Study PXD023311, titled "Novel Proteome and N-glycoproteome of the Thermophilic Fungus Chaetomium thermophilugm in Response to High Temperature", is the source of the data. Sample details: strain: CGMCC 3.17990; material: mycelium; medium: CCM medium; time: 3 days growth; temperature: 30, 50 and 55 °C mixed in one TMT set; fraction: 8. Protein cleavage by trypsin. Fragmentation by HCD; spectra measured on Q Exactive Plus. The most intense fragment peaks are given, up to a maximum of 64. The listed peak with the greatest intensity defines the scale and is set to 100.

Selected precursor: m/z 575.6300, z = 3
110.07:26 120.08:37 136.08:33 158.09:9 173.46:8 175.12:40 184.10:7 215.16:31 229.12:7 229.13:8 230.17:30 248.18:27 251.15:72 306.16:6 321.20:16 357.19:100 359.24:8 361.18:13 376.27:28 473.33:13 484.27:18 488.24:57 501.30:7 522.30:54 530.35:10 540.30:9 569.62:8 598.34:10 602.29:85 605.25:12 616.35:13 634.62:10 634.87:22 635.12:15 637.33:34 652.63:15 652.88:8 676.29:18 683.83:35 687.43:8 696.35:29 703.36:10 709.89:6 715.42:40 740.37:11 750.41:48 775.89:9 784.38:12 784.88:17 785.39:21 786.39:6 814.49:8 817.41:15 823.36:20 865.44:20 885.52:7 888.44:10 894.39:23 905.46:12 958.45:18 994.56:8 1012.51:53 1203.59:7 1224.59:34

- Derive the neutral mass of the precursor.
  1723.868 Da, i.e. (m/z − 1.00728) × 3.

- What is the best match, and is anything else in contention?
  [TMT6plex]-RDPDFDLDYIAR
Probability: 99%

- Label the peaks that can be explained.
  120.08 [immonium F], 136.08 [immonium Y], 158.09 [y(1)-NH3], 175.12 [y(1)], 229.12 [int DL], 229.13 [y(2)-NH3], 230.17 [whole tag], 251.15 [b(2)++], 357.19 [b(4)++], 359.24 [y(3)], 484.27 [b(2)-NH3], 488.24 [b(6)++], 501.30 [b(2)], 522.30 [y(4)], 569.62 [precursor-H2O+++], 602.29 [b(8)++], 637.33 [y(5)], 683.83 [b(9)++], 696.35 [b(4)-NH3], 740.37 [b(10)++], 750.41 [y(6)], 775.89 [b(11)++], 865.44 [y(7)], 958.45 [b(6)-NH3], 1012.51 [y(8)], 1203.59 [b(8)], 1224.59 [y(10)]

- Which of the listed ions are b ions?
  b2, b4, b6, b8, b9, b10 and b11.

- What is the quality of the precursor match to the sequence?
  Referenced to the computed m/z of 575.6317, the error is -2.9 ppm.